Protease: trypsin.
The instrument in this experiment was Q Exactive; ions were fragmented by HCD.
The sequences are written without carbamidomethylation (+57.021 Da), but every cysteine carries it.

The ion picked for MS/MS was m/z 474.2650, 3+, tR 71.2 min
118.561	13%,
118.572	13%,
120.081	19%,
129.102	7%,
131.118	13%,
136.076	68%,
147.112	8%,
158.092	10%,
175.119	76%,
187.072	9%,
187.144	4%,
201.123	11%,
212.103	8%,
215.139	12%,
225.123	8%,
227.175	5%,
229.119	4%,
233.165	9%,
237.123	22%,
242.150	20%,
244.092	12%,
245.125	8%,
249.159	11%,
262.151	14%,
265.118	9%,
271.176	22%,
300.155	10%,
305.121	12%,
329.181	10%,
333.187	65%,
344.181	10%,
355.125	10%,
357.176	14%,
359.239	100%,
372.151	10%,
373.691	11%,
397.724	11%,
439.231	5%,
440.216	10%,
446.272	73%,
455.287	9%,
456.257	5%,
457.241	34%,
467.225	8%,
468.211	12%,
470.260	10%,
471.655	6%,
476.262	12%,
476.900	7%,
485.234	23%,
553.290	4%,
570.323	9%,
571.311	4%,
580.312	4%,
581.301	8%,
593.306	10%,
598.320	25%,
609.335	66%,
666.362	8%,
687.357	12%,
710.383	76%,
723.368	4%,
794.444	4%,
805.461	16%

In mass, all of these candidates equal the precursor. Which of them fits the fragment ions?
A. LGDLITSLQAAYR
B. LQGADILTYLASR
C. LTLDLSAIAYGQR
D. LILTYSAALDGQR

Which one? B, LQGADILTYLASR. b and y ions that find a matching peak: 1 for A, 9 for B, 2 for C and 2 for D.

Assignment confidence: 0.99
Peaks accounted for: 175.119 -> y1 | 262.151 -> y2 | 333.187 -> y3 | 446.272 -> y4 | 609.335 -> y5 | 710.383 -> y6 | 242.150 -> b2 | 485.234 -> b5 | 598.320 -> b6 | 158.092 -> y1-NH3 | 245.125 -> y2-NH3 | 805.461 -> y7-H2O | 225.123 -> b2-NH3 | 467.225 -> b5-H2O | 468.211 -> b5-NH3 | 580.312 -> b6-H2O | 794.444 -> b8-H2O | 271.176 -> a3 | 457.241 -> a5 | 570.323 -> a6 | 187.072 -> internal AD | 187.144 -> internal LT-CO | 201.123 -> internal DI-CO | 215.139 -> internal LT | 227.175 -> internal IL | 229.119 -> internal DI | 237.123 -> internal TY-CO | 244.092 -> internal GAD | 265.118 -> internal TY | 300.155 -> internal ADI | 357.176 -> internal GADI | 372.151 -> internal QGAD | 136.076 -> Y immonium